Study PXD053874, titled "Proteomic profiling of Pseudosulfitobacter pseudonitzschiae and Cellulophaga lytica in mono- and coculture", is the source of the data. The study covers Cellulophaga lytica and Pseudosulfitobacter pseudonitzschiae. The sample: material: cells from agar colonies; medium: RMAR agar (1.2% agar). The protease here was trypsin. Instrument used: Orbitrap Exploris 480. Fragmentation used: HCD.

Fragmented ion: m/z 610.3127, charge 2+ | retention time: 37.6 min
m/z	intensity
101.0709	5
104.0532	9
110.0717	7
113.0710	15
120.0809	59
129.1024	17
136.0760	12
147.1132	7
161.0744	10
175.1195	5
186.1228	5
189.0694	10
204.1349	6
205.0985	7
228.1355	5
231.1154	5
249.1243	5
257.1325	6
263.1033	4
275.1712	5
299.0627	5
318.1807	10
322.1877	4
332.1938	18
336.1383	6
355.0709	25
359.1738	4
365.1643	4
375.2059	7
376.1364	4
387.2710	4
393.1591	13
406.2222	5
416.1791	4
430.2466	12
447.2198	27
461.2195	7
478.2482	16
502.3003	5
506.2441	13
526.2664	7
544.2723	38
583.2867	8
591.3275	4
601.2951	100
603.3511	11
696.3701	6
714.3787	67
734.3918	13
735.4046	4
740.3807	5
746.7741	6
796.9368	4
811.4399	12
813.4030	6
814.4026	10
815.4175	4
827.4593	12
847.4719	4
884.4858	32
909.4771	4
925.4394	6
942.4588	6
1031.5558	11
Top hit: GMFGLLGPN[Deamidated]GAGK
Conf.: 99%
Chemical formula: C54H86N14O16S
Calculated monoisotopic mass: 1218.6067 Da
Error: +3.4 ppm
Matched intensity: 64%
Organism: Cellulophaga lytica
Observed mass: 1218.611 Da
Peaks accounted for: {"147.11": "y1", "204.13": "y2", "275.17": "y3", "332.19": "y4", "447.22": "y5", "544.27": "y6", "601.30": "y7", "714.38": "y8", "827.46": "y9", "884.49": "y10", "1031.56": "y11", "189.07": "b2", "336.14": "b3", "393.16": "b4", "506.24": "b5", "129.10": "y1-18", "186.12": "y2-18", "161.07": "a2", "365.16": "a4", "478.25": "a5", "205.10": "int FG", "318.18": "int FGL", "104.05": "immonium M", "120.08": "immonium F"}